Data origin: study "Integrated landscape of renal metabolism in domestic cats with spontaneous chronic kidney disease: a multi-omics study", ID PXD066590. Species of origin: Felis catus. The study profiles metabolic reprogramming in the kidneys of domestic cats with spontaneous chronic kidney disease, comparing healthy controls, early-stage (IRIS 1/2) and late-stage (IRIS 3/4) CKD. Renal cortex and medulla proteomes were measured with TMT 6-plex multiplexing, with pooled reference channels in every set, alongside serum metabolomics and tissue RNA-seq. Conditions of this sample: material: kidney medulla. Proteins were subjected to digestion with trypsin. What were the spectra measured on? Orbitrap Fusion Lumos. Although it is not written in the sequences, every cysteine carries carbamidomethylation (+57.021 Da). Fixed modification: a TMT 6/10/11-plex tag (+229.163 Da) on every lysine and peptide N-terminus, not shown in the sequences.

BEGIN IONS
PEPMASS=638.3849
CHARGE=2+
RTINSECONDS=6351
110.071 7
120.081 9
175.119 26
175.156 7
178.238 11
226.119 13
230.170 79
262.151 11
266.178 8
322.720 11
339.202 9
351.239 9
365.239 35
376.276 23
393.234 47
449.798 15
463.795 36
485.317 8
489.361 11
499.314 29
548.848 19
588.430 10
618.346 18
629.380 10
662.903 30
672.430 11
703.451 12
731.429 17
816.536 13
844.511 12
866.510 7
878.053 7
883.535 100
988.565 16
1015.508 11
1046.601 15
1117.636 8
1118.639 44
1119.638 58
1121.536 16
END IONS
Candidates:
1. YPQLLSGIR: 99%
Modifications: only the fixed ones; Molecular formula: C56[13C]4H99N14[15N]O15; Theoretical neutral mass: 1274.7550 Da; Cleavages seen: 6 of 8; Organism: Felis catus; Neutral mass: 1274.755 Da
Labelled peaks: {"175.119": "y1", "230.170": "cleaved tag", "339.202": "int. PQL", "365.239": "a1", "393.234": "b1", "618.346": "b3", "629.380": "parent-H2O++", "731.429": "b4", "844.511": "b5", "866.510": "y8-NH3", "883.535": "y8", "988.565": "b7"}